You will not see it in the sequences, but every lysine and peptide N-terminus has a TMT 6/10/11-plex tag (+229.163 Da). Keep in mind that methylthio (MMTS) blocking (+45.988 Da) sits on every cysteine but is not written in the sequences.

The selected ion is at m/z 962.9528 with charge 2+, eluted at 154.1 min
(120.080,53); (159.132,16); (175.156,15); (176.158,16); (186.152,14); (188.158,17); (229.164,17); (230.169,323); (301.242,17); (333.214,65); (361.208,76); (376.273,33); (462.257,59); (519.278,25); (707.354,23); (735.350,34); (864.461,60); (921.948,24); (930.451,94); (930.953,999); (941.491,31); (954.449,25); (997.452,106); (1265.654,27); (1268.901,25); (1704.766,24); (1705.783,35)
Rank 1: MTGSEFDFEEM[Oxidation]K
Posterior probability: 99%
Also possible: -
Modified residues: oxidation on M11
Precursor error: -4.6 ppm
Bond coverage: 6 of 11
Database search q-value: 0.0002
Precursor neutral mass: 1923.891 Da
Assigned peaks:
376.273: y1
361.208: b1
462.257: b2
519.278: b3
735.350: b5
997.452: b7
864.461: y5-64
333.214: a1
707.354: a5
930.953: prec-64(2+)
954.449: prec-17(2+)
120.080: immonium F
230.169: intact tag

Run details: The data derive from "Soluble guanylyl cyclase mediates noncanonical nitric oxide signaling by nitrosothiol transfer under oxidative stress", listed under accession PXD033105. The study's record names Mus musculus and Rattus norvegicus. Proteins were subjected to digestion with trypsin. Acquired on Q Exactive HF.